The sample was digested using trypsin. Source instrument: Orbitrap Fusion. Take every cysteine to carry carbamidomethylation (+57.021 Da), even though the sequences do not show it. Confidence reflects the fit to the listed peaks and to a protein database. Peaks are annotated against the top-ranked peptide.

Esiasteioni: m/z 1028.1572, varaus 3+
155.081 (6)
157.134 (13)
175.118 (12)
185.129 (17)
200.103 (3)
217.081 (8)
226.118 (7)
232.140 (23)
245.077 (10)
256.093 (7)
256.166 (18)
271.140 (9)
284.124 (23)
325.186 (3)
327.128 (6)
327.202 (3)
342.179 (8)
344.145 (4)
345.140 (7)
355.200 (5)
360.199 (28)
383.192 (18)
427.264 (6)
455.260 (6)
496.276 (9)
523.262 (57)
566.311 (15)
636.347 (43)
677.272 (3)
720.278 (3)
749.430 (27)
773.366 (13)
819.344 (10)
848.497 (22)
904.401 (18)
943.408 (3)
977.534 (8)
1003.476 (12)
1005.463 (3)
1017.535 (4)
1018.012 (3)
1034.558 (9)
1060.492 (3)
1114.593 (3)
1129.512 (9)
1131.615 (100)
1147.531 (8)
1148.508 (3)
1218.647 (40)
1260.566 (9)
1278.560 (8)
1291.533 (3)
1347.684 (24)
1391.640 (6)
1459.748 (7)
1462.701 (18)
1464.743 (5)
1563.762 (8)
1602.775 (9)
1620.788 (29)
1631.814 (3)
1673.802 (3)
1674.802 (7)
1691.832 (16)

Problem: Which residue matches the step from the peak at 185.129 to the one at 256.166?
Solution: Taking the difference yields 71.037, in agreement with alanine (A), residue mass 71.037.

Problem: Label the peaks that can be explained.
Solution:
155.081  int(PG)
157.134  a2+
175.118  y1+
185.129  b2+
200.103  int(AAG)
217.081  int(TD)
232.140  y2+
245.077  int(DE)
256.166  b3+
271.140  int(AAGA)
284.124  int(PGE)
327.202  b4+
345.140  int(AGTD)
360.199  y3+
383.192  int(PGEV)
427.264  a6+
455.260  b6+
496.276  int(PGEVI)
523.262  y4+
566.311  y10++
636.347  y5+
749.430  y6+
773.366  b9+
848.497  y7+
904.401  b10+
977.534  y8+
1003.476  b11+
1017.535  y9-NH3+
1034.558  y9+
1060.492  b12+
1114.593  y10-NH3+
1129.512  b13-H2O+
1131.615  y10+
1147.531  b13+
1218.647  y11+
1278.560  b14+
1347.684  y12+
1391.640  b15+
1563.762  y14+
1620.788  y15+
1673.802  y16-H2O+
1674.802  y16-NH3+
1691.832  y16+

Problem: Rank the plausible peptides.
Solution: AIAAGASCAMVGSMIAGTDESPGEVILYQGR
Match confidence: firm

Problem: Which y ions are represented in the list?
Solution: y1, y2, y3, y4, y5, y6, y7, y8, y9, y10, y11, y12, y14, y15 and y16.